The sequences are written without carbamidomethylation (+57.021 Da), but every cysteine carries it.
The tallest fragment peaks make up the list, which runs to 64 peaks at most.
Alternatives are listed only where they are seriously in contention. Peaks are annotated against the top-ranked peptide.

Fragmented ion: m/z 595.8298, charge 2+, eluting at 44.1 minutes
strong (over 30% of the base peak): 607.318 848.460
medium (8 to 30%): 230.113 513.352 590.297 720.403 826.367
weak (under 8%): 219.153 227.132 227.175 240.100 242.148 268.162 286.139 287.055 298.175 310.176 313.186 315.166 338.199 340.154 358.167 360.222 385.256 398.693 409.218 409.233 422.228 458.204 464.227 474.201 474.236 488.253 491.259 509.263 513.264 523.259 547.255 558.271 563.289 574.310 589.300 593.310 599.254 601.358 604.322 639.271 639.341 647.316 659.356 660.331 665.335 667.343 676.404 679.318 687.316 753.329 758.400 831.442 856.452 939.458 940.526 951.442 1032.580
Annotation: 409.218 (y3) | 607.318 (y5) | 720.403 (y6) | 848.460 (y7) | 1032.580 (y9) | 230.113 (b3) | 590.297 (y5-NH3) | 242.148 (LQ internal) | 286.139 (PTS internal) | 313.186 (ALQ internal)
Top candidate: SAALQIPTSFR
Certainty: high
Also possible: -
Mods: none
Formula: C53H87N15O16
Calculated monoisotopic mass: 1189.6455 Da
Precursor error: -0.4 ppm
Backbone bonds with an ion: 6 of 10
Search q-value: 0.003
Precursor neutral mass: 1189.645 Da
Order not fixed by the main ion series: S1-A2, P7-T8, S9-R11

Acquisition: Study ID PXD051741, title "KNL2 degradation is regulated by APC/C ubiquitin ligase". Material from Arabidopsis thaliana was analysed. Conditions of this sample: extract: IgG bead affinity purification, in-gel tryptic digest. Proteolysis was carried out with trypsin. Measured on maXis.